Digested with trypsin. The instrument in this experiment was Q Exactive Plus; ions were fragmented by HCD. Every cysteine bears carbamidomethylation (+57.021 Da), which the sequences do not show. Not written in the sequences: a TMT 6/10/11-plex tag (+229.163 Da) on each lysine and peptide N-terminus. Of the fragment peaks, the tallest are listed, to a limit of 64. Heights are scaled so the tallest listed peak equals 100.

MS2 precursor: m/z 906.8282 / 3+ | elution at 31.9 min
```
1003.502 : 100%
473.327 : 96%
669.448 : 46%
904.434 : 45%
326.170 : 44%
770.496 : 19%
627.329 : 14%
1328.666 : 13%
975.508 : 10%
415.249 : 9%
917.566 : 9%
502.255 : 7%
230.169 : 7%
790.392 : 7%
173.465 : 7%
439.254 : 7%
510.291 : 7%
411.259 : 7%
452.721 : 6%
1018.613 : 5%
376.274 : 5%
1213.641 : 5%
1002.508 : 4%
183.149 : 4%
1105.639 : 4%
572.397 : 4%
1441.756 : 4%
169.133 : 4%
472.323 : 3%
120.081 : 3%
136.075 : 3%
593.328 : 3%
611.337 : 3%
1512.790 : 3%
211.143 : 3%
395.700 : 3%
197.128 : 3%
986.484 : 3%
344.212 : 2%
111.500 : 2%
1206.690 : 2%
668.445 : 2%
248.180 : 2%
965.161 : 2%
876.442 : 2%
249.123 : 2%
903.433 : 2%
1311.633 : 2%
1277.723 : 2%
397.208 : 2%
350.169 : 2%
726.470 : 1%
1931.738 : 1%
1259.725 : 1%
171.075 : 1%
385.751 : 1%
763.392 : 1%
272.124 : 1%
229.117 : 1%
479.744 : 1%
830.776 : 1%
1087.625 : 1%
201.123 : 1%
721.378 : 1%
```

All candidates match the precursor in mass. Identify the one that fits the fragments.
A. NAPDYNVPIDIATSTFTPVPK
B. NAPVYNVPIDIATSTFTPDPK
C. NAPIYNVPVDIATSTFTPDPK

Choice A (NAPDYNVPIDIATSTFTPVPK). b and y ions matched to peaks: 21 for A, 4 for B and 4 for C.

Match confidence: 0.99
Assigned peaks:
120.081 immonium F
136.075 immonium Y
169.133 int. VP-CO
183.149 int. PI-CO
197.128 int. VP
201.123 int. ID-CO
211.143 int. PI
229.117 int. ID
230.169 intact tag
249.123 int. TF
326.170 int. PID
344.212 b1
350.169 int. TFT
376.274 y1
385.751 y5^2
415.249 b2
439.254 int. PIDI
473.327 y2
510.291 int. PIDIA
572.397 y3
611.337 int. PIDIAT
627.329 b4
669.448 y4
770.496 y5
790.392 b5
876.442 a6
904.434 b6
917.566 y6
975.508 a7
986.484 b7-NH3
1003.502 b7
1018.613 y7
1087.625 y8-H2O
1105.639 y8
1206.690 y9
1213.641 b9
1259.725 y10-H2O
1277.723 y10
1311.633 b10-NH3
1328.666 b10
1441.756 b11
1512.790 b12